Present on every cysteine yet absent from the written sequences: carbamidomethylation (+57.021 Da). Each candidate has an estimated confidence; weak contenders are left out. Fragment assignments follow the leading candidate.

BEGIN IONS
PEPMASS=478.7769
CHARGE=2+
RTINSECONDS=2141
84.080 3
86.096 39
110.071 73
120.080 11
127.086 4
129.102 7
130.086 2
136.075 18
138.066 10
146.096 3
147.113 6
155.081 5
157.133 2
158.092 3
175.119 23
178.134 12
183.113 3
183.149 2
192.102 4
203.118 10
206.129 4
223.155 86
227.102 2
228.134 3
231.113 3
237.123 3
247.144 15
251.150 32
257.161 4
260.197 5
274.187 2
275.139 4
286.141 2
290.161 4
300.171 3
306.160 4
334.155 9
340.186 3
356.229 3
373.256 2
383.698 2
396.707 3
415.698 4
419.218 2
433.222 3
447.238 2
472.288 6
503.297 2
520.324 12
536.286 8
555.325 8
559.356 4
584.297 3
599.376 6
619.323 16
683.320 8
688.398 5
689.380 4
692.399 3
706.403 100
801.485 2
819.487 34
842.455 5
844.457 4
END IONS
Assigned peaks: 706.403 -> y5 | 223.155 -> a2 | 110.071 -> imm(H) | 86.096 -> imm(L/I) | 819.487 -> y6 | 251.150 -> b2 | 175.119 -> y1 | 247.144 -> internal FV | 520.324 -> y4 | 120.080 -> imm(F) | 334.155 -> internal WF | 257.161 -> y2-NH3 | 306.160 -> internal WF-CO | 689.380 -> y5-NH3 | 433.222 -> internal WFV | 300.171 -> internal IW | 356.229 -> y3-NH3 | 158.092 -> y1-NH3 | 584.297 -> b4 | 419.218 -> b3-H2O | 447.238 -> internal IWF | 274.187 -> y2 | 373.256 -> y3 | 503.297 -> y4-NH3
Top candidate: HIWFVVR [near certain]
Modified residues: none
Chemical formula: C48H69N13O8
Error: +0.0 ppm
Share of listed intensity explained: 69%
Cleavages seen: 6 of 6
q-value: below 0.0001
Measured neutral mass: 955.539 Da
Residues the ladder does not order: none

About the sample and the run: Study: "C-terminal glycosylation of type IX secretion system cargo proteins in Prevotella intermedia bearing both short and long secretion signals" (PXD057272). The sample comes from Prevotella intermedia ATCC 25611 = DSM 20706. Digestion protease: trypsin. Which instrument? Orbitrap Fusion Lumos.